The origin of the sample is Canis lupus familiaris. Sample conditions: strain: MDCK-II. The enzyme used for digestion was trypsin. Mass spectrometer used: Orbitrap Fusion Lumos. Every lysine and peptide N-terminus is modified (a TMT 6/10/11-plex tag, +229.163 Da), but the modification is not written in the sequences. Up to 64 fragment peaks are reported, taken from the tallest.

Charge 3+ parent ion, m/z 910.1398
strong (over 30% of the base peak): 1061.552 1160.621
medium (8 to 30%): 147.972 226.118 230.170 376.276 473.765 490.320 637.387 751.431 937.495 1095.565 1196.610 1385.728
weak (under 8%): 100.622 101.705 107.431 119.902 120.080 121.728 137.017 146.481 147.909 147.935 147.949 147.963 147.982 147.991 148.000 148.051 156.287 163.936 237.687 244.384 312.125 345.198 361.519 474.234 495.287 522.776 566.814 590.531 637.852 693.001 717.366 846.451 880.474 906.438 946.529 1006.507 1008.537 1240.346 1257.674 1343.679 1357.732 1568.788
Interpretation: DKEDDVPQFTSAGENFNK [99%]
Elemental formula: C111[13C]12H189N26[15N]3O40
Bond coverage: 15 of 17
From protein: Cytosol aminopeptidase (LAP3, A0A8C0M6L4)
Residues: 44-61
Organism: Canis lupus
Measured neutral mass: 2727.398 Da
Peaks accounted for: 120.080 Imm-F; 226.118 PQ internal; 230.170 tag ion; 345.198 b1; 376.276 y1; 473.765 b4^2; 474.234 PQFT internal; 490.320 y2; 637.387 y3; 717.366 KEDD internal; 751.431 y4; 880.474 y5; 937.495 y6; 946.529 b4; 1008.537 y7; 1061.552 b5; 1095.565 y8; 1160.621 b6; 1196.610 y9; 1257.674 b7; 1343.679 y10; 1357.732 a8; 1385.728 b8; 1568.788 y12